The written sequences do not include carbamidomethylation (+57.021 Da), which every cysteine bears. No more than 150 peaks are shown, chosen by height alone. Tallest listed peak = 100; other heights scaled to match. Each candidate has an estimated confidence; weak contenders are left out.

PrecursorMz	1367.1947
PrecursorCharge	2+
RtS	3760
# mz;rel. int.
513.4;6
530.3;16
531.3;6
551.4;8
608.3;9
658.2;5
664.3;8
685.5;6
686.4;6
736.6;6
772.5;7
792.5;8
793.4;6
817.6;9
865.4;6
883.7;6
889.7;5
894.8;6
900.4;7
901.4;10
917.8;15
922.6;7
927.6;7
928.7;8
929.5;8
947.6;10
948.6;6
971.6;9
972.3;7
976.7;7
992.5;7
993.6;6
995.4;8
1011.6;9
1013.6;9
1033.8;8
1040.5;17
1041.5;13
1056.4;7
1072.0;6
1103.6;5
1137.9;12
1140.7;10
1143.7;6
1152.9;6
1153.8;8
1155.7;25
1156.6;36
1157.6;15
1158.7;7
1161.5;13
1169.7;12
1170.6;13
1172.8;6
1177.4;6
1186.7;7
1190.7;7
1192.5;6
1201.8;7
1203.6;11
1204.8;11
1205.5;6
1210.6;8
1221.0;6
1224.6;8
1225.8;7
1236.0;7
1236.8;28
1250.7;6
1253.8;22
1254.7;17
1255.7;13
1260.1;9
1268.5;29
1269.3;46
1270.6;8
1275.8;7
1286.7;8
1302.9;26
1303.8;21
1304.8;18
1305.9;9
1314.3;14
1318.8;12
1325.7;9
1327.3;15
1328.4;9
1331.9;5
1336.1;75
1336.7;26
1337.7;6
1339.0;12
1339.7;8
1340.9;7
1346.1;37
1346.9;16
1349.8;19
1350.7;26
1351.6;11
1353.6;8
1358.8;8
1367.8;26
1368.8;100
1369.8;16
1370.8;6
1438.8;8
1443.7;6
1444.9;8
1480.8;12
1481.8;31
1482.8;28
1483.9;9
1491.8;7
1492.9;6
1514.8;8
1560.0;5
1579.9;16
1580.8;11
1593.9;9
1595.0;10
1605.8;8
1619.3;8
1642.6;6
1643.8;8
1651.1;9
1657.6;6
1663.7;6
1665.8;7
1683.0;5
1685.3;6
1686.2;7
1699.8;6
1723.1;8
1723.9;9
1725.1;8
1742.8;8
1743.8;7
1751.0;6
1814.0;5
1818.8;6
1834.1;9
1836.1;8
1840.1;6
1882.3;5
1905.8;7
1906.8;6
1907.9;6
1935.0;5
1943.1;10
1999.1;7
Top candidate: TPKPLAQM[Oxidation]QEILPDAYEQLTATMK (confidence 90%)
Modifications: oxidation on M8; Chemical formula: C120H197N29O39S2; Bonds covered: 12 of 23; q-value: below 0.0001; Measured neutral mass: 2732.375 Da; Stretches of unproven order: T1-P2, K3-A6, L12-P13, A15-E17, T20-K24
Ions assigned: y5 (551.4), y6 (664.3), y7 (792.5), y10 (1155.7), y11 (1270.6), y13 (1480.8), y14 (1593.9), y15 (1723.1), y22^2+ (1268.5), b6 (608.3), b7 (736.6), b8 (883.7), b9 (1011.6), b10 (1140.7), b11 (1253.8), y12-NH3 (1350.7), b8-H2O (865.4), b11-NH3 (1236.8), b12-NH3 or y12-H2O (1349.8), b11 isotope (1254.7), y12-NH3 isotope (1351.6), y14 isotope (1595.0)

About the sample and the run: Organism(s): Cutibacterium granulosum DSM 20700. Digestion enzyme: trypsin. Instrument used: Orbitrap Fusion Lumos. Fragmentation used: CID. Fragment m/z values are accurate only to about 0.5.